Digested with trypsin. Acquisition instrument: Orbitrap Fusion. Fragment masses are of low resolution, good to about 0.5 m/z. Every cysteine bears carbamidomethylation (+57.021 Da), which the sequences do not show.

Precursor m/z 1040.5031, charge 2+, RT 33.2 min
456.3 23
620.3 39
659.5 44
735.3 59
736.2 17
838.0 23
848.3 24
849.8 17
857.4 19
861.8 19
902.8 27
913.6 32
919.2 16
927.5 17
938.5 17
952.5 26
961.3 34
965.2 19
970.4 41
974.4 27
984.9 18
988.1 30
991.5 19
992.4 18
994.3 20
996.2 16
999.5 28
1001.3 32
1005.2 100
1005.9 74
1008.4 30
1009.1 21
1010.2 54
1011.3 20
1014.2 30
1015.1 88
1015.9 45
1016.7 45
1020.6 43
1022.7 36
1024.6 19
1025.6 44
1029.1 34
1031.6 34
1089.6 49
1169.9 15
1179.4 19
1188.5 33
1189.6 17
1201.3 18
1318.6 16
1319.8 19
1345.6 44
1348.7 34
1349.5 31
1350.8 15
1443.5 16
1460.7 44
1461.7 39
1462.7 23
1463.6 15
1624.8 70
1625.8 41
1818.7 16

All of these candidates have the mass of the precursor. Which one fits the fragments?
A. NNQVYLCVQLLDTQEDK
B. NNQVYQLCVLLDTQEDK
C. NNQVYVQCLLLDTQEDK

Candidate A, NNQVYLCVQLLDTQEDK.

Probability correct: 99%
Peak identities: 456.3 b4 | 620.3 y5 | 735.3 y6 | 736.2 y6 13C | 848.3 y7 | 961.3 y8 | 974.4 b8-NH3 or y16-H2O^2 | 991.5 b8 | 1031.6 precursor-H2O^2 | 1089.6 y9 | 1188.5 y10 | 1189.6 y10 13C | 1345.6 b11 | 1348.7 y11 | 1349.5 y11 13C | 1443.5 b12-NH3 or y12-H2O | 1460.7 b12 | 1461.7 y12 | 1462.7 y12 13C | 1624.8 y13 | 1625.8 y13 13C | 1818.7 b15